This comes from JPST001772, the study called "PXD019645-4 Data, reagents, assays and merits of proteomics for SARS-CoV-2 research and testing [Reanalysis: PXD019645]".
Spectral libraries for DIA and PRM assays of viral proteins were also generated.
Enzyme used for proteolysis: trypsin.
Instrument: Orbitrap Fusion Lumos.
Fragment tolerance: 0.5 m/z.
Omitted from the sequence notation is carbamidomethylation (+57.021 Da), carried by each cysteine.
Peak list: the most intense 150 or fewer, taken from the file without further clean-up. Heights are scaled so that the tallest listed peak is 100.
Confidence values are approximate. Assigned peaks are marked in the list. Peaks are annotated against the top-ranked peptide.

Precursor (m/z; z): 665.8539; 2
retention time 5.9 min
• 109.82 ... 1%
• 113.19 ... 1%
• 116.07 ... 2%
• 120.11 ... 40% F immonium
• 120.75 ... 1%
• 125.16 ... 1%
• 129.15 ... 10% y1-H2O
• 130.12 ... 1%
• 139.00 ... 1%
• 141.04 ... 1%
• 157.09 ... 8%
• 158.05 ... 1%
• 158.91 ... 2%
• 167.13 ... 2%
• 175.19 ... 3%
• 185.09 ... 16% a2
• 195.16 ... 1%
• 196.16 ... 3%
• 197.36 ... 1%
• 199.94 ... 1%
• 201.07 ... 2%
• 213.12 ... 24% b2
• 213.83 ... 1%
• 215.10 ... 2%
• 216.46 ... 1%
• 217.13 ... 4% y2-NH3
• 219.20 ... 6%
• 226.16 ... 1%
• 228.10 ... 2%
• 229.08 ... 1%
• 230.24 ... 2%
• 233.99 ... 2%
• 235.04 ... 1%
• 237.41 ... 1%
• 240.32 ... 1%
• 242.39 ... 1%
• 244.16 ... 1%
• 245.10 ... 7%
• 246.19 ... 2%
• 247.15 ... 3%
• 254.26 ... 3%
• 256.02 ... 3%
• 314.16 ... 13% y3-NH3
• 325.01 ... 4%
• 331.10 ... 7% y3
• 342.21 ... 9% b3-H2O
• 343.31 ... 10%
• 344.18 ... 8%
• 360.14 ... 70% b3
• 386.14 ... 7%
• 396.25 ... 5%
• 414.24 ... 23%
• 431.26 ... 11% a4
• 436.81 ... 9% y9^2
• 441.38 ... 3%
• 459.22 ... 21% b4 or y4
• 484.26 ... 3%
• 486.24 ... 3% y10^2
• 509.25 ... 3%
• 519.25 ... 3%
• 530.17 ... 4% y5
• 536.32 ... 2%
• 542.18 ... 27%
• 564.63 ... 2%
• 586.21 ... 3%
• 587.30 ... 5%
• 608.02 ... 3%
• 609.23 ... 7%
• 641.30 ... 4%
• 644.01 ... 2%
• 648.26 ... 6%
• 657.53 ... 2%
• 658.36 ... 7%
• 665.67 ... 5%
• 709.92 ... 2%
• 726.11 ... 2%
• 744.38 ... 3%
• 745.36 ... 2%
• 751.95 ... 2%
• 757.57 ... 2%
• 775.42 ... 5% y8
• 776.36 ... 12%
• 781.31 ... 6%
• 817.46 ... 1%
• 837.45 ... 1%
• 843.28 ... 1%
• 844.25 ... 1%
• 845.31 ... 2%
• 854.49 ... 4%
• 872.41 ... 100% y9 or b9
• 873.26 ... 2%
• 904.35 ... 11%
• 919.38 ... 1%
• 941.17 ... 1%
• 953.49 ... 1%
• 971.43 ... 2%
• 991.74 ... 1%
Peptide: DPFVPSSAAKPSK (near certain)
PTMs: none | Elemental formula: C60H95N15O19 | Calculated mass: 1329.6929 Da | Backbone bonds with an ion: 6 of 12 | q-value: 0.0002 | Residues whose order the peaks leave open: D1-P2, S6-A8, A9-K10, P11-K13